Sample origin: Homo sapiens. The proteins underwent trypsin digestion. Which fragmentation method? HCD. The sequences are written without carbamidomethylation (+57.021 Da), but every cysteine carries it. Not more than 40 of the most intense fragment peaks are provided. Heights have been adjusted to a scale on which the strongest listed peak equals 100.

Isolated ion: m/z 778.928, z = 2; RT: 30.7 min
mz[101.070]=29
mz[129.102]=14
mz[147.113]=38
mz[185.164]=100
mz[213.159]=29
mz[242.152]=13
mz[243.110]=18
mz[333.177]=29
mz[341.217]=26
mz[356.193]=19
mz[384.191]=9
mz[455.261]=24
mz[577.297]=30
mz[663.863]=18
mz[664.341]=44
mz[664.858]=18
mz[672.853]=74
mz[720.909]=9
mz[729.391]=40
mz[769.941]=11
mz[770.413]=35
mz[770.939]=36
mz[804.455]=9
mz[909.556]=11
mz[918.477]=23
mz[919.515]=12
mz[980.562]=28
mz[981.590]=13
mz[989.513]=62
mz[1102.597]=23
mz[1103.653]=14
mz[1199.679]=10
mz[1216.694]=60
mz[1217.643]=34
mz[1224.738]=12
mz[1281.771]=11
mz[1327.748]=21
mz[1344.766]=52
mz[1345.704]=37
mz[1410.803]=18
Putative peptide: VIQNLANRAPFGEK, probability 99%
Elemental formula: C69H113N21O20 | Intensity explained: 62% | Taxon: Homo sapiens | Residues the ladder does not order: N7-A9, P10-F11, G12-E13
Assigned peaks:
mz[101.070]=29 [imm Q]
mz[129.102]=14 [y1-H2O]
mz[147.113]=38 [y1]
mz[185.164]=100 [a2]
mz[213.159]=29 [b2]
mz[242.152]=13 [n/a]
mz[243.110]=18 [QN internal]
mz[333.177]=29 [y3]
mz[341.217]=26 [b3]
mz[356.193]=19 [IQN internal]
mz[384.191]=9 [n/a]
mz[455.261]=24 [b4]
mz[577.297]=30 [y5]
mz[663.863]=18 [n/a]
mz[664.341]=44 [y12-NH3²⁺]
mz[664.858]=18 [n/a]
mz[672.853]=74 [y12²⁺]
mz[720.909]=9 [n/a]
mz[729.391]=40 [y13²⁺]
mz[769.941]=11 [n/a]
mz[770.413]=35 [precursor-NH3²⁺]
mz[770.939]=36 [n/a]
mz[804.455]=9 [n/a]
mz[909.556]=11 [n/a]
mz[918.477]=23 [y8]
mz[919.515]=12 [n/a]
mz[980.562]=28 [b9]
mz[981.590]=13 [n/a]
mz[989.513]=62 [y9]
mz[1102.597]=23 [y10]
mz[1103.653]=14 [n/a]
mz[1199.679]=10 [n/a]
mz[1216.694]=60 [n/a]
mz[1217.643]=34 [n/a]
mz[1224.738]=12 [n/a]
mz[1281.771]=11 [n/a]
mz[1327.748]=21 [n/a]
mz[1344.766]=52 [n/a]
mz[1345.704]=37 [n/a]
mz[1410.803]=18 [n/a]